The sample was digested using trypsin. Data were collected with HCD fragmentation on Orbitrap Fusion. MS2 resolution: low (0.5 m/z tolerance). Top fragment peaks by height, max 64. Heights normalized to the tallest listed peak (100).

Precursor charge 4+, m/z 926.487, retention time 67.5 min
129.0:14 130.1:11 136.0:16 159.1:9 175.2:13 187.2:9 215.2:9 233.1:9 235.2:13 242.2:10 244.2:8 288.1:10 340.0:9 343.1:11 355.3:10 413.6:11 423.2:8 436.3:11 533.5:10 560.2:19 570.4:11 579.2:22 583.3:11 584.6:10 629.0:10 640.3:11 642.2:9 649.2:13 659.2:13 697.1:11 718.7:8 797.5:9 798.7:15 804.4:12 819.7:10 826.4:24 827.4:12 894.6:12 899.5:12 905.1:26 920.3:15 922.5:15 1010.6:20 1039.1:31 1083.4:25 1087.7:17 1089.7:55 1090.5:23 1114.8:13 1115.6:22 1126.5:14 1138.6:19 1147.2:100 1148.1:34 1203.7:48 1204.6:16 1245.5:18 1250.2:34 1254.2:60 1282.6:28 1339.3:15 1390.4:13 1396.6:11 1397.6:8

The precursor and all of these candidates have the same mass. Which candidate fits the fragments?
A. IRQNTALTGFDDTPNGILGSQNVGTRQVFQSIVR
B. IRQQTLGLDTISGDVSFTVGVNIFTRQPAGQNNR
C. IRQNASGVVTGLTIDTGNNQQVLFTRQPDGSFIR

C.

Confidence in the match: 0.99
Assignments: 175.2 (y1 +R), 288.1 (y2 +I), 579.2 (y5 +GSF), 1010.6 (y17²⁺), 1039.1 (y18²⁺ +G), 1089.7 (y19²⁺ +T), 1147.2 (y20²⁺ +D), 1203.7 (y21²⁺ +I), 1254.2 (y22²⁺ +T), 1339.3 (y24²⁺ +GL), 583.3 (b5), 826.4 (b8 +SGV), 413.6 (b8²⁺), 1083.4 (b11 +VTG), 899.5 (b18²⁺), 242.2 (a2), 827.4 (b8 M+1)